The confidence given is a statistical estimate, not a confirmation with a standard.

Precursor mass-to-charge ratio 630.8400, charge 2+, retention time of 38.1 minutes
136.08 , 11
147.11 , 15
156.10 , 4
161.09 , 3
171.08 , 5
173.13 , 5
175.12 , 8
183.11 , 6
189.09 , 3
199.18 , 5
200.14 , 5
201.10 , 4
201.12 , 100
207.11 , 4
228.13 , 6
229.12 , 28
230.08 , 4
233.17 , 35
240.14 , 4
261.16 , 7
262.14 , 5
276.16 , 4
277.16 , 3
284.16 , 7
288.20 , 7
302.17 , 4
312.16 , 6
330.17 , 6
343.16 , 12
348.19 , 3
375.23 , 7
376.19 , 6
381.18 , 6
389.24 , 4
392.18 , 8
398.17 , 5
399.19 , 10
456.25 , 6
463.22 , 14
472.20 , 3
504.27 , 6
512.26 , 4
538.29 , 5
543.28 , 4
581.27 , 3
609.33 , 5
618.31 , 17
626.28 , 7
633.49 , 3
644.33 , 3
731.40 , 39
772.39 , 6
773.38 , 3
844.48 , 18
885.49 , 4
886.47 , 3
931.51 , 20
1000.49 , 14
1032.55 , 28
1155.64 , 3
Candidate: DITSIINDIEK
Estimated probability: 0.99
Elemental formula: C54H93N13O21; Precursor error: +3.6 ppm; Share of listed intensity explained: 60%
Fragment ions:
| m/z | ion |
|---|---|
| 201.12 | a(2) |
| 731.40 | y(6) |
| 1032.55 | y(9) |
| 229.12 | b(2) |
| 931.51 | y(8) |
| 844.48 | y(7) |
| 618.31 | y(5) |
| 147.11 | y(1) |
| 343.16 | internal-IND |
| 399.19 | b(4)-H2O |
| 330.17 | b(3) |
| 312.16 | b(3)-H2O |
| 504.27 | y(4) |
| 228.13 | internal-IN |
| 456.25 | internal-IIND |
| 171.08 | internal-TS-H2O |
| 200.14 | internal-IN-CO |
| 389.24 | y(3) |
| 276.16 | y(2) |
| 230.08 | internal-ND |
| 302.17 | a(3) |
| 161.09 | internal-TS-CO |
| 189.09 | internal-TS |

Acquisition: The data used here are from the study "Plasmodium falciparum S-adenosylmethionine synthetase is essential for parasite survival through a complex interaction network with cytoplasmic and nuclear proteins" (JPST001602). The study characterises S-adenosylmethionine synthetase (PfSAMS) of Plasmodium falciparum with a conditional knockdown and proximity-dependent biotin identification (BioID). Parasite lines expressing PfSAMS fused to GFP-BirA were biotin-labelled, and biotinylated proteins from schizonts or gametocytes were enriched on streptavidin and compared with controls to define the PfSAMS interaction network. Sample conditions: organism: Plasmodium falciparum; strain: NF54; extract: streptavidin pull-down of biotinylated proteins; method: nanoLC-MS/MS Orbitrap Exploris 480 DDA positive mode. Enzyme: trypsin. For these spectra the fragmentation method was HCD.